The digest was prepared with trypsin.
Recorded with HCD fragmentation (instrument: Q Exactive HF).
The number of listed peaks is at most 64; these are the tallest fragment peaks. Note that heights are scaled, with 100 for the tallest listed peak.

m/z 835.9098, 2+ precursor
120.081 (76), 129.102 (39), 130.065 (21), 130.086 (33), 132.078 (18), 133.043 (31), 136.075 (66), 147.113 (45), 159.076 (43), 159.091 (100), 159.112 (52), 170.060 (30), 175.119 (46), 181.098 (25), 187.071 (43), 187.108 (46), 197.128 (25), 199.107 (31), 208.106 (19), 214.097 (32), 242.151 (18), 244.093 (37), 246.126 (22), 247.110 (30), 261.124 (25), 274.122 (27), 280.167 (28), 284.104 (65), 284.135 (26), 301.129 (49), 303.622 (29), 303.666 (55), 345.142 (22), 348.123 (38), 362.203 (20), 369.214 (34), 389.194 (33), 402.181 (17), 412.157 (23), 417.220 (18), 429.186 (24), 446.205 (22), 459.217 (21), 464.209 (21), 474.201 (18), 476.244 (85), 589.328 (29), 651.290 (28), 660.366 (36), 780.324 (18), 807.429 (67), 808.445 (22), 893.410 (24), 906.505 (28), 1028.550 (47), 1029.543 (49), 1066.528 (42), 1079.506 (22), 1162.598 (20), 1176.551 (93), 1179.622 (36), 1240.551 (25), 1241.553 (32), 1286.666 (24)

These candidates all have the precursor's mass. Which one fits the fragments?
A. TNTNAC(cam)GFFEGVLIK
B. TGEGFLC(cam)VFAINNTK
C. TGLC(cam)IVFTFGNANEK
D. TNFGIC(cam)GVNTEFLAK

Answer: B

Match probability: 99%
Annotation:
476.24	y4
120.08	immonium F
807.43	y7
147.11	y1
159.08	b2
1066.53	y9
129.10	y1-H2O
244.09	int(GEG)
660.37	y6
1179.62	y10
130.09	y1-NH3
133.04	immonium C(cam)
589.33	y5
906.51	y8
345.14	b4
459.22	y4-NH3
362.20	y3
1162.60	y10-NH3
474.20	b5-H2O